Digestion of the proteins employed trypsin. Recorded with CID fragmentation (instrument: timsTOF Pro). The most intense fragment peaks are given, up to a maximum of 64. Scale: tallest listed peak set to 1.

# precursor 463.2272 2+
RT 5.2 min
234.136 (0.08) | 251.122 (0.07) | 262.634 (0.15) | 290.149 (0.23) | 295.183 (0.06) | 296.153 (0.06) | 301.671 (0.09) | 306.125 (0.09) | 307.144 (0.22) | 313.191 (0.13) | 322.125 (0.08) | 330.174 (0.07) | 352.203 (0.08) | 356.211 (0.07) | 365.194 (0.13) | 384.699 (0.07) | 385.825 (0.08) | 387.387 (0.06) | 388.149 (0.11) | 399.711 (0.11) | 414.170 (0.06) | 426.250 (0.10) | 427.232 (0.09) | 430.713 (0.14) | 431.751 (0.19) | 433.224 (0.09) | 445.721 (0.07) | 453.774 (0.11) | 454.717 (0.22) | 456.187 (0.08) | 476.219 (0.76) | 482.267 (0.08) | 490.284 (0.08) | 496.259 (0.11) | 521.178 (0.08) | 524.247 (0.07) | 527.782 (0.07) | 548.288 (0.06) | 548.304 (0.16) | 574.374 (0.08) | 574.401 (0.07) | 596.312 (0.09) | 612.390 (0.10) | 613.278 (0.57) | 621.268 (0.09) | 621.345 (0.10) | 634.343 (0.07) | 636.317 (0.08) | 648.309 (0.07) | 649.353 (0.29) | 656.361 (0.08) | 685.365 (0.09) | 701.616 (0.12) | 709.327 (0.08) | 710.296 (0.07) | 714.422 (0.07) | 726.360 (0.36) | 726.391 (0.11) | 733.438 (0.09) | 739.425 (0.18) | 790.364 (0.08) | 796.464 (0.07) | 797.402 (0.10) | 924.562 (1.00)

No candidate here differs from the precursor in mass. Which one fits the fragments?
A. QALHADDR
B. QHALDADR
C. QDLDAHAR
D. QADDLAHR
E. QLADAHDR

A, i.e. QALHADDR. Matches (b and y ions) = 8 for A, 4 for B, 1 for C, 2 for D and 6 for E.

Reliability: 0.99
Identified fragments: 290.149 = y2, 476.219 = y4, 613.278 = y5, 307.144 = y5²⁺, 726.360 = y6, 797.402 = y7, 313.191 = b3, 636.317 = b6, 388.149 = y3-NH3, 709.327 = y6-NH3, 295.183 = b3-H2O, 433.224 = b4-NH3, 454.717 = prec-NH3²⁺